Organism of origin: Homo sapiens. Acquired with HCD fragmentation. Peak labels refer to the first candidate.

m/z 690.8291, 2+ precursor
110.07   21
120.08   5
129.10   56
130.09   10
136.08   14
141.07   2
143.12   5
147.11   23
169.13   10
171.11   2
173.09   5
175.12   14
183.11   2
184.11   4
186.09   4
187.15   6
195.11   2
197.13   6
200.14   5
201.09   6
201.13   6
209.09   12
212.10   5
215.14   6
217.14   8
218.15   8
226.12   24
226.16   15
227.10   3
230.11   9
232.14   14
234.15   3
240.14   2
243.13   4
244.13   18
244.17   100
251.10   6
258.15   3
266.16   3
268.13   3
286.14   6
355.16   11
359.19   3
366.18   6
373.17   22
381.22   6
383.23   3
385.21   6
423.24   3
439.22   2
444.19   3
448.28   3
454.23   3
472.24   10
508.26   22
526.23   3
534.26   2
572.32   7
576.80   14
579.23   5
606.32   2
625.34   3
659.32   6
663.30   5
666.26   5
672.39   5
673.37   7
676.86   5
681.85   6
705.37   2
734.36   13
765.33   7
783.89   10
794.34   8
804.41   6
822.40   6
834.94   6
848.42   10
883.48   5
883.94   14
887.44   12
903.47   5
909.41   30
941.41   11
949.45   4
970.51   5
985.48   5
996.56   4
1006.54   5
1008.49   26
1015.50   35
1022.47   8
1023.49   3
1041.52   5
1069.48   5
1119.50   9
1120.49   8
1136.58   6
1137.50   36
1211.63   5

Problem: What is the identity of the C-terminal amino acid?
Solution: Lysine, written K.

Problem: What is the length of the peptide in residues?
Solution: The peptide has 11 residues.

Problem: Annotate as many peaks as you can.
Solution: y1 +K 147.11; y2 +P 244.17; y3 +D 359.19; y7 909.41; y8 +V 1008.49; b2 +DK 244.13; b3 +E 373.17; b4 +V 472.24; y1-H2O 129.10; y1-NH3 130.09; y2-H2O 226.16; y9-NH3 1120.49; b2-H2O 226.12; b2-NH3 227.10; b3-H2O 355.16; b4-H2O 454.23; int(YNWD) 579.23; immonium Y 136.08

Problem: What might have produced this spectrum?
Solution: DKEVSYNWDPK
Confidence in the match: 0.99
Not ruled out: n/a

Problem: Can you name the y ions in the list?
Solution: y1, y2, y3, y7 and y8.

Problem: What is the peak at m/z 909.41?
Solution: Ion: y7. m/z: 909.41. Corresponds to the last 7 residues (SYNWDPK), charge 1+.

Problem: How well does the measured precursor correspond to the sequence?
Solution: The theoretical value, m/z 690.8251, yields a relative error of +5.7 ppm.